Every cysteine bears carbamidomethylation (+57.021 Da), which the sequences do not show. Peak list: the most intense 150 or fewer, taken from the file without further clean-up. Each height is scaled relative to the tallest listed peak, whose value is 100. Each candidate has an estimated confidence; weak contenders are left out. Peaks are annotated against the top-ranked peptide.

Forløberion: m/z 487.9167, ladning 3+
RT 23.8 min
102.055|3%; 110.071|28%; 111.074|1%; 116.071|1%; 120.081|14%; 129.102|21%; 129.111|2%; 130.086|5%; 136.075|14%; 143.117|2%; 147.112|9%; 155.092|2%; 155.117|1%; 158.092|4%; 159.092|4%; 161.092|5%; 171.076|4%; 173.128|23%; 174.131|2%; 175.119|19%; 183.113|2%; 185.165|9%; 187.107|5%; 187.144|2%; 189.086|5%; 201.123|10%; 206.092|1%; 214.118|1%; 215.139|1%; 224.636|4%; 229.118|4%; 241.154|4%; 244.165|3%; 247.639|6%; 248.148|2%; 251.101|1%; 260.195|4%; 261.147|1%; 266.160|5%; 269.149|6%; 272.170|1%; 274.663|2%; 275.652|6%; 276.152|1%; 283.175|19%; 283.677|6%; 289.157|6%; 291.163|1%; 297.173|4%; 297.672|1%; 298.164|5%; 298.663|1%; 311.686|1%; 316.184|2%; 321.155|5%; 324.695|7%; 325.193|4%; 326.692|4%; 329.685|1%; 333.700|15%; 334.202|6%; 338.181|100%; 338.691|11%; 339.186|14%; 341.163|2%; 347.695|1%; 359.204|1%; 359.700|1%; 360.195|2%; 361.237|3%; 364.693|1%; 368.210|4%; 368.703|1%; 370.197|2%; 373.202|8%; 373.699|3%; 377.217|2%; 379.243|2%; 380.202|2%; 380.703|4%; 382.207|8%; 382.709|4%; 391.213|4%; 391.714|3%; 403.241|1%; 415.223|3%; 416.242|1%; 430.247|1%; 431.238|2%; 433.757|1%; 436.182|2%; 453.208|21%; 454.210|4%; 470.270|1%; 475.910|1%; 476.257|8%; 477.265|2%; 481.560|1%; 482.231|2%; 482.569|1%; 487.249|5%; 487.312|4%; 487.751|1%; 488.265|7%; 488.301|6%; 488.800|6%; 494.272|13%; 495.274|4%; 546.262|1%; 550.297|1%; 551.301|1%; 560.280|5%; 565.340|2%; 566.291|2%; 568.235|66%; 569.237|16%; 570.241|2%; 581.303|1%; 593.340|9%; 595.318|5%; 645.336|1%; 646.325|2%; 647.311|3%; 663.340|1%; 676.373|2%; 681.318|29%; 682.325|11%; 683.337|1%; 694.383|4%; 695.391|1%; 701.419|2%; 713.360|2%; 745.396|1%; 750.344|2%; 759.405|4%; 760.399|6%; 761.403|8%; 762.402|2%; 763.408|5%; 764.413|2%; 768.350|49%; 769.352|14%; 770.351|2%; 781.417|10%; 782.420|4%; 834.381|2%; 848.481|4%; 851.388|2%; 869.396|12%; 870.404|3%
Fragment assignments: 175.119 y1, 338.181 y2, 453.208 y3, 568.235 y4, 681.318 y5, 341.163 y5(2+), 768.350 y6, 869.396 y7, 266.160 b2, 379.243 b3, 494.272 b4, 247.639 b4(2+), 593.340 b5, 297.173 b5(2+), 694.383 b6, 347.695 b6(2+), 781.417 b7, 391.213 b7(2+), 158.092 y1-NH3, 321.155 y2-NH3, 436.182 y3-NH3, 750.344 y6-H2O, 851.388 y7-H2O, 248.148 b2-H2O, 361.237 b3-H2O, 476.257 b4-H2O, 676.373 b6-H2O, 338.691 b6-H2O(2+), 763.408 b7-H2O, 382.207 b7-H2O(2+), 565.340 a5, 161.092 internal TS-CO, 171.076 internal TS-H2O, 173.128 internal VT-CO, 183.113 internal VT-H2O, 189.086 internal TS, 201.123 internal VT, 229.118 internal LD, 110.071 imm(H), 136.075 imm(Y), 111.074 imm(H)+i, 174.131 internal VT-CO+i, 297.672 b5(2+)+i, 339.186 y2+i, 382.709 b7-H2O(2+)+i, 391.714 b7(2+)+i, 454.210 y3+i, 477.265 b4-H2O+i, 495.274 b4+i, 569.237 y4+i, 570.241 y4+2i, 682.325 y5+i, 695.391 b6+i, 764.413 b7-H2O+i, 769.352 y6+i, 770.351 y6+2i, 782.420 b7+i, 870.404 y7+i
Assignment: HKLDVTSIDDYR (0.99)
Formula: C63H100N18O22 | Theoretical neutral mass: 1460.7260 Da | Precursor error: +1.6 ppm | Share of listed intensity explained: 65% | Backbone bonds with an ion: 10 of 11 | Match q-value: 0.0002 | Precursor neutral mass: 1460.728 Da

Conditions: Sample conditions: material: salivary glands (mature females); extract: soluble protein, trypsin digest. Digested with trypsin. Mass spectrometer used: Q Exactive Plus.